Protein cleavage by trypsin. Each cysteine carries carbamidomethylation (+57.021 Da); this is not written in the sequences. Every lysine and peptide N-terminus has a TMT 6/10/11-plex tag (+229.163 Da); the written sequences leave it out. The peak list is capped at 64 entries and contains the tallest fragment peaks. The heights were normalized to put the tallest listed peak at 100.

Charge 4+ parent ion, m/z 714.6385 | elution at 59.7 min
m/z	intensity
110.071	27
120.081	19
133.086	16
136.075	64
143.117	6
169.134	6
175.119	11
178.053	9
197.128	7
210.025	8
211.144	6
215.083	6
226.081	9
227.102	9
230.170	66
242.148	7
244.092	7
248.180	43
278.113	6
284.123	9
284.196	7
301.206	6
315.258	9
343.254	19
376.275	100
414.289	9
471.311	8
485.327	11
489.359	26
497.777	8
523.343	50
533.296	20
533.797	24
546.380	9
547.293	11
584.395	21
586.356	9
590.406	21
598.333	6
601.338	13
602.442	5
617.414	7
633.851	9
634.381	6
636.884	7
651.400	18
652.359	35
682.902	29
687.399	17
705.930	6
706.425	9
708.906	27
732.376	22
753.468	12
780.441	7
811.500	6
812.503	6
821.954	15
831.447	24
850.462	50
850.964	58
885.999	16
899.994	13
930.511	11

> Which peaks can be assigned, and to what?
y1 +K 376.28
y2 +F 523.34
y3 +Q 651.40
y4 +E 780.44
b1 +I 343.25
b2 +Q 471.31
b3 +L 584.40
b9++ 652.36
b10++ +L 708.91
b12++ +PE 821.95
b13++ +G 850.46
b14++ +V 899.99
a1 315.26
internal-LP 211.14
internal-NE-H2O 226.08
internal-PE 227.10
internal-QL 242.15
internal-NE 244.09
internal-YN 278.11
internal-PEG 284.12
Imm-F 120.08
Imm-Y 136.08
intact tag 230.17
b13++ isotope 850.96

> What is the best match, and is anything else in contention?
#1 IQLYVARDDLPEGVYNEQFK	0.99

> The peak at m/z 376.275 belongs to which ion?
At m/z 376.275 the ion is y1, which denotes the last residue (K), charge 1+.